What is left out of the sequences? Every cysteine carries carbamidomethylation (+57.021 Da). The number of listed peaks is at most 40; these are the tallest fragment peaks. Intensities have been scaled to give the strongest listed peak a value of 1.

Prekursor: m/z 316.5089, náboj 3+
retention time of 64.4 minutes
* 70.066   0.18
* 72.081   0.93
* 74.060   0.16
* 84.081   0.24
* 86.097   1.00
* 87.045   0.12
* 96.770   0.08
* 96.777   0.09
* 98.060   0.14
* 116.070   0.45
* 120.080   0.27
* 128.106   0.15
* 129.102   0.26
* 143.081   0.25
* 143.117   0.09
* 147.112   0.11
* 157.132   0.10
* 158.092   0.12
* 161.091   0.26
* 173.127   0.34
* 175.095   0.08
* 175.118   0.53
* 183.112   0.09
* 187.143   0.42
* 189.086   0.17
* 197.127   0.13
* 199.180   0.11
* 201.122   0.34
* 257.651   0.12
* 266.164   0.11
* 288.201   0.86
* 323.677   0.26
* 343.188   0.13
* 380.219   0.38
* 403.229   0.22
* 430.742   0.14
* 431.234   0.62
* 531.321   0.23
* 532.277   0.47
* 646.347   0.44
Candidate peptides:
1. STLDKDLR [very high, 99%]
Modifications: none; Chemical formula: C39H70N12O15; Theoretical neutral mass: 946.5084 Da; Precursor mass error: -3.7 ppm; Matched intensity: 47%; Neutral mass: 946.505 Da; Termini: one end was not made by the enzyme
What each peak is: 175.118 is y(1) +R; 288.201 is y(2) +L; 403.229 is y(3) +D; 531.321 is y(4) +K; 266.164 is y(4)++; 646.347 is y(5) +D; 323.677 is y(5)++; 380.219 is y(6)++ +L; 430.742 is y(7)++ +T; 189.086 is b(2) +ST; 158.092 is y(1)-NH3; 257.651 is y(4)-NH3++; 161.091 is a(2); 74.060 is T immonium; 84.081 is K-NH3 immonium; 86.097 is L/I immonium

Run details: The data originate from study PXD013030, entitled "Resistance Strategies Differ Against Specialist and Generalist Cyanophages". Experimental condition: organism: Synechococcus; treatment: cyanophage infection. Enzymatic digestion was performed using trypsin. Tandem mass spectra were obtained on Q Exactive by means of HCD fragmentation.